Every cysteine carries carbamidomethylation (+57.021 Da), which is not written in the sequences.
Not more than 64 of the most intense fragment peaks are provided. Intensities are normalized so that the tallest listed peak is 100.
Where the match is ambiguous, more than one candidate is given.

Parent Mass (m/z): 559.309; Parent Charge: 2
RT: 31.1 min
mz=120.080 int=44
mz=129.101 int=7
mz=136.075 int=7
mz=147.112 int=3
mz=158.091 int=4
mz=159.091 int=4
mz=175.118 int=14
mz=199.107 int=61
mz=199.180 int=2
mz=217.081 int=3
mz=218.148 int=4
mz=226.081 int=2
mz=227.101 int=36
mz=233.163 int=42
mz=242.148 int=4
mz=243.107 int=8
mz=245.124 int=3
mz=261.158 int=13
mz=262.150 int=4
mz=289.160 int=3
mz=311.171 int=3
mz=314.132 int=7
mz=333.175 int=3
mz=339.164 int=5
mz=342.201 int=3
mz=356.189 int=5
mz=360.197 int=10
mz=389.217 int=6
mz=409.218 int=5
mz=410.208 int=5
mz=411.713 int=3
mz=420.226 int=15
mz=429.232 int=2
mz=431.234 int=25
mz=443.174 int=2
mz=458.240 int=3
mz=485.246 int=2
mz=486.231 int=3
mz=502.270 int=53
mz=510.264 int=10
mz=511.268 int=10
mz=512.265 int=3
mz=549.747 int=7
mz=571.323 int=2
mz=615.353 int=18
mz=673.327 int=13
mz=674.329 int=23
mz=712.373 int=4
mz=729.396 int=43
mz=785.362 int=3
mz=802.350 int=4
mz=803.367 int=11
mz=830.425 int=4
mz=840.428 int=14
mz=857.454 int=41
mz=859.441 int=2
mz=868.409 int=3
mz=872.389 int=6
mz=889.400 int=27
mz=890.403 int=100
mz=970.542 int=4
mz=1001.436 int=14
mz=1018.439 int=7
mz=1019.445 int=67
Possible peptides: {"FLQNLAAANR": 0.99}
Elemental formula: C49H80N16O14 | Share of listed intensity explained: 40% | Protein match: Regulator of spindle assembly protein 2 (rsa-2, A0A7R9SUN5) | Observed mass: 1116.603 Da
Ions assigned: 120.08 immonium F, 158.09 y1-17, 175.12 y1, 233.16 a2, 261.16 b2, 289.16 y2, 356.19 int(LQN), 360.20 y3, 389.22 b3, 429.23 y8^2, 431.23 y4, 485.25 b4-18, 486.23 b4-17, 502.27 y5, 615.35 y6, 712.37 y7-17, 729.40 y7, 840.43 y8-17, 857.45 y8, 970.54 y9

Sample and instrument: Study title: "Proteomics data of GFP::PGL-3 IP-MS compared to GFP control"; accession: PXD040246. Sample species: Caenorhabditis elegans. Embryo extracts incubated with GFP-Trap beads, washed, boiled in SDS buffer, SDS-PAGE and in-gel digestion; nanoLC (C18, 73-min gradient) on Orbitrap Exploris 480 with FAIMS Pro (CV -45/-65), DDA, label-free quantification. Experimental condition: material: embryos; treatment: heat stress (26 °C); extract: GFP-Trap immunoprecipitation. The peptides result from digestion with trypsin. Run on Orbitrap Exploris 480, fragmented with HCD.